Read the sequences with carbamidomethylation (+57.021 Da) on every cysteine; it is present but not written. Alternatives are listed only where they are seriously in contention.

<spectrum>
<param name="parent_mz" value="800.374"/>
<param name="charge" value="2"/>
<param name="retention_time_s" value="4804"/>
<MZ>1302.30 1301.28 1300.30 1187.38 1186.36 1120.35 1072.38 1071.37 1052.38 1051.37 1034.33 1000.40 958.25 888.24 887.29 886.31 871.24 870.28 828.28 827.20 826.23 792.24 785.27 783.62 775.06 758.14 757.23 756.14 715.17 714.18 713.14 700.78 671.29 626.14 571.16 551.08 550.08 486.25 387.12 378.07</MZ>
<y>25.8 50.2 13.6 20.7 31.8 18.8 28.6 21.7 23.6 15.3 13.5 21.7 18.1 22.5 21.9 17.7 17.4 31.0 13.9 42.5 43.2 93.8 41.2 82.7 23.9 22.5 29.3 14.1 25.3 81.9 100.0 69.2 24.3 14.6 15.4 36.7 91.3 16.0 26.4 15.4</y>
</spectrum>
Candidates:
1. SLVDNNMIYGDGSSK, probability 99%
Mods: none; Molecular formula: C66H106N18O26S; Explained intensity: 48%; Cleavages seen: 7 of 14; Measured neutral mass: 1598.733 Da
Peak identities: 378.07 y4, 387.12 a4, 550.08 y6, 551.08 y6 M+1, 626.14 b6-17, 700.78 y13^2+, 713.14 y7, 756.14 b7-18, 757.23 b7-17 or y14^2+, 792.24 p-17^2+, 826.23 y8, 870.28 b8-17, 871.24 b8-17 M+1, 887.29 b8, 1071.37 y10, 1300.30 y12

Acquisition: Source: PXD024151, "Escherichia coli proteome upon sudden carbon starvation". Taxonomy: Escherichia coli. Conditions of this sample: material: cells. Proteins were subjected to digestion with trypsin. Acquired on LTQ Orbitrap Elite with CID. Fragment m/z values are accurate only to about 0.5.